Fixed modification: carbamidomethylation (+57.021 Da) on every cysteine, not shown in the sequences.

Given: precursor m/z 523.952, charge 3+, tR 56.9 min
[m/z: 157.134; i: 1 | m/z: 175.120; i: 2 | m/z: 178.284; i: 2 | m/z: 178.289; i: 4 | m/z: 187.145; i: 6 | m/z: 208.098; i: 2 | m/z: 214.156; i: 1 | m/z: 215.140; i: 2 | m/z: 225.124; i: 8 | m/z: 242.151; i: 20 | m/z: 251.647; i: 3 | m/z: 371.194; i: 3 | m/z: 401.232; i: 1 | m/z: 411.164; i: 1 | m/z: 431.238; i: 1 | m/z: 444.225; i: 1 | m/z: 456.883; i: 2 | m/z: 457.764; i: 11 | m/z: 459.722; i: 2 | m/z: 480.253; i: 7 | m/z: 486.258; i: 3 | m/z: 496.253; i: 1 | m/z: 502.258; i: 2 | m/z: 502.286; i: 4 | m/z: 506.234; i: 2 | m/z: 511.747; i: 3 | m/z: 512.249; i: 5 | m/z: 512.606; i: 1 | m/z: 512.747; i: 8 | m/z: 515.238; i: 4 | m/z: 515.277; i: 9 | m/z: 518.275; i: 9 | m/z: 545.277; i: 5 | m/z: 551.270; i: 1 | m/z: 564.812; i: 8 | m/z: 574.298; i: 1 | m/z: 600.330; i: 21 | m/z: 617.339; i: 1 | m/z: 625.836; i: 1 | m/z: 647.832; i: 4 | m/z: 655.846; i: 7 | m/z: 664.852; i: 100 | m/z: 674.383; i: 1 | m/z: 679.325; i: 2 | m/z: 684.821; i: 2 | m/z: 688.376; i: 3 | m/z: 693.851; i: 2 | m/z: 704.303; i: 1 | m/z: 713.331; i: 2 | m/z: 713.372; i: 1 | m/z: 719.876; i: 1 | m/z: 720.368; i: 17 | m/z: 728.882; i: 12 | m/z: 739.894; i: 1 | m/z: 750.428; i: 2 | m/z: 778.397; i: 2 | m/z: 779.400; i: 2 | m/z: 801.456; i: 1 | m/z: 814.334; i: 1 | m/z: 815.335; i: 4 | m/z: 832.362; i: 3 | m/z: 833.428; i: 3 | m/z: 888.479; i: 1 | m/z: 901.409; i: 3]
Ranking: {"LQEAVDALLDNGRR": "99%"}
Monoisotopic mass: 1568.8271 Da; Explained intensity: 69%; Species: Escherichia coli; Residues the ladder does not order: A7-D10, N11-R13
Ions assigned:
664.852	y12++
600.330	y11++
242.151	b2
720.368	y13-NH3++
728.882	y13++
457.764	y8++
515.277	y9++
518.275	parent-NH3+++
225.124	b2-NH3
564.812	y10++
655.846	y12-H2O++
502.286	y4
486.258	y13+++
371.194	b3
251.647	y4++
175.120	y1
713.372	y6-NH3
719.876	y13-H2O++
214.156	a2

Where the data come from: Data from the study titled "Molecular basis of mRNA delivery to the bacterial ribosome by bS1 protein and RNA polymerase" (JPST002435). The origin of the sample is Escherichia coli. The protein sample was treated with trypsin for digestion. Peptides were fragmented with HCD and the spectra were recorded on Orbitrap Fusion Lumos.